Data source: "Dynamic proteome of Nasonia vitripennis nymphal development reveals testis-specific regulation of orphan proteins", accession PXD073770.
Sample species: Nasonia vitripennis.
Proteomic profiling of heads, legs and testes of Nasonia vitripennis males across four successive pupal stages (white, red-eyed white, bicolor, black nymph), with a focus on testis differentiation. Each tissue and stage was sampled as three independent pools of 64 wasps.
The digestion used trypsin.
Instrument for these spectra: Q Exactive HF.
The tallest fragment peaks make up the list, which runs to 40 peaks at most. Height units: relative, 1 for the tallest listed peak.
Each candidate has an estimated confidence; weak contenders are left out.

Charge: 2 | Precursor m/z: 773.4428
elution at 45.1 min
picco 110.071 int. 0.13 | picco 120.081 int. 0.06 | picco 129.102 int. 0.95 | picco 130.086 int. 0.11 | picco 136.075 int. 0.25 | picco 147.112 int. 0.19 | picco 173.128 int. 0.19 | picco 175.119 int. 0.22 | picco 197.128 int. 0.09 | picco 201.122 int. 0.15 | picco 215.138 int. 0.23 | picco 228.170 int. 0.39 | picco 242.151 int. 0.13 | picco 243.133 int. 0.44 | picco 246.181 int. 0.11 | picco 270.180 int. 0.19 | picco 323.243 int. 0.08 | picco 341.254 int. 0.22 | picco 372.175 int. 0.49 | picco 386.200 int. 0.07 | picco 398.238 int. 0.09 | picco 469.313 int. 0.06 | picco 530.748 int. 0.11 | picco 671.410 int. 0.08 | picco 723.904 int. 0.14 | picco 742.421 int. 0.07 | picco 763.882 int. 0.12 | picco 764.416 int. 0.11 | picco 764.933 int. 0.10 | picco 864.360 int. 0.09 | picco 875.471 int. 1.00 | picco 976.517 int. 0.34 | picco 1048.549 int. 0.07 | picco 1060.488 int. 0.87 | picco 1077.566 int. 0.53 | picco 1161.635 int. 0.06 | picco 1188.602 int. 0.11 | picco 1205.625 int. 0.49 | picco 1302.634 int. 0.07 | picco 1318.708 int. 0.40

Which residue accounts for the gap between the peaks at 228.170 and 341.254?
The peaks are 113.084 apart, matching leucine or isoleucine (L/I) with residue mass 113.084.

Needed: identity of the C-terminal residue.
R = arginine.

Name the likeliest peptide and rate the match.
VKIQTTPGFANTLR
How sure: 99%
Not ruled out: nothing close

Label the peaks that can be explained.
Imm-F at 120.081 | y1 at 175.119 | internal-TL-H2O at 197.128 | internal-TL at 215.138 | b2 at 228.170 | internal-IQ at 242.151 | b3-H2O at 323.243 | b3 at 341.254 | b4 at 469.313 | b6 at 671.410 | y13++ at 723.904 | parent-NH3++ at 764.933 | y8 at 875.471 | y9 at 976.517 | y10 at 1077.566 | y11-NH3 at 1188.602 | y11 at 1205.625 | y12 at 1318.708